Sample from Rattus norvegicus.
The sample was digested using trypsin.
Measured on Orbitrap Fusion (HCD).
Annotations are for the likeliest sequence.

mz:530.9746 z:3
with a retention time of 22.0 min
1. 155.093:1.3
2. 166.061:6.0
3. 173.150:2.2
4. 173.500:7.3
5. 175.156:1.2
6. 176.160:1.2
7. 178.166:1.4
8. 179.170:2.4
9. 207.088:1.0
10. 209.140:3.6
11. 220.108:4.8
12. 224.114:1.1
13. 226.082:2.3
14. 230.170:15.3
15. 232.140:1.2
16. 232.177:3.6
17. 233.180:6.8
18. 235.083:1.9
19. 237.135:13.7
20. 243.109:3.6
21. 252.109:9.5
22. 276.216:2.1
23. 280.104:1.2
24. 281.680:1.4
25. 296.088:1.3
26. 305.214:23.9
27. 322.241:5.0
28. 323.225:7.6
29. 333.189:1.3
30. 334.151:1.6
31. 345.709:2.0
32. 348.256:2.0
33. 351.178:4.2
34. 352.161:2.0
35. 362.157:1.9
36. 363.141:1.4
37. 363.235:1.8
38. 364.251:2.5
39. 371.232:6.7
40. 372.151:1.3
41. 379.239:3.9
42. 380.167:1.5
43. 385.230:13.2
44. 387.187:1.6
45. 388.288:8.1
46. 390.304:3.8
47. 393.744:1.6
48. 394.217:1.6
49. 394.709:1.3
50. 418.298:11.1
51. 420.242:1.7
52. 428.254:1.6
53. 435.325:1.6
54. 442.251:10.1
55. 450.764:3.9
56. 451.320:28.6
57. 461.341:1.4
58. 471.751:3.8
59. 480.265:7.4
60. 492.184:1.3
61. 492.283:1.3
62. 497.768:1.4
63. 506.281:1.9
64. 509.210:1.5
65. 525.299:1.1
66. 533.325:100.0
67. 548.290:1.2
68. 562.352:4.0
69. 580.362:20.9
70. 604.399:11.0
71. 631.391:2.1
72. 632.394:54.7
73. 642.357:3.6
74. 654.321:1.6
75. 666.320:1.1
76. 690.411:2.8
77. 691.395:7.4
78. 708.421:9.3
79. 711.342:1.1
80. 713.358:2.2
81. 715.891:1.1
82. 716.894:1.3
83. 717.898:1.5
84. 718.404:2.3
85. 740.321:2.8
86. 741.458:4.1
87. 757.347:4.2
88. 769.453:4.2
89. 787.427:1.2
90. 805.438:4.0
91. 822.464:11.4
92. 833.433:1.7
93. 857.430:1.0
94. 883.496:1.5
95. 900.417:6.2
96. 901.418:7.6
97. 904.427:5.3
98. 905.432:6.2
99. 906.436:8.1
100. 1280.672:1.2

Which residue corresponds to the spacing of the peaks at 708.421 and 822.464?
Measured gap 114.043 versus residue mass 114.043: a match to asparagine (N).

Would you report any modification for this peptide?
Reportable modification: yes; a TMTpro tag on the N-terminus and a TMTpro tag on K8.

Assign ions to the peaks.
451.32 is y1, 580.36 is y2, 708.42 is y3, 822.46 is y4, 480.27 is y5++, 418.30 is b1, 533.33 is b2, 632.39 is b3, 769.45 is b4, 385.23 is b4++, 883.50 is b5, 442.25 is b5++, 506.28 is b6++, 562.35 is y2-H2O, 281.68 is y2-H2O++, 690.41 is y3-H2O, 691.40 is y3-NH3, 345.71 is y3-H2O++, 805.44 is y4-NH3, 471.75 is y5-NH3++, 497.77 is b6-NH3++, 390.30 is a1, 604.40 is a3, 741.46 is a4, 525.30 is prec-NH3+++, 209.14 is internal-VH-CO, 224.11 is internal-HN-CO, 237.14 is internal-VH, 243.11 is internal-NQ, 252.11 is internal-HN, 351.18 is internal-VHN, 352.16 is internal-DVH, 372.15 is internal-NQE, 380.17 is internal-HNQ, 509.21 is internal-HNQE, 305.21 is tag ion

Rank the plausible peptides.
{"[+304.2071]-LDVHNQEK[+304.2071]": 0.99}

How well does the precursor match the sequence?
Computed m/z 530.9747, giving -0.2 ppm error.

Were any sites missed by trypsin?
Count: 0.

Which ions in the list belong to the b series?
b1, b2, b3, b4, b5 and b6.

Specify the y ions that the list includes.
y1, y2, y3, y4 and y5.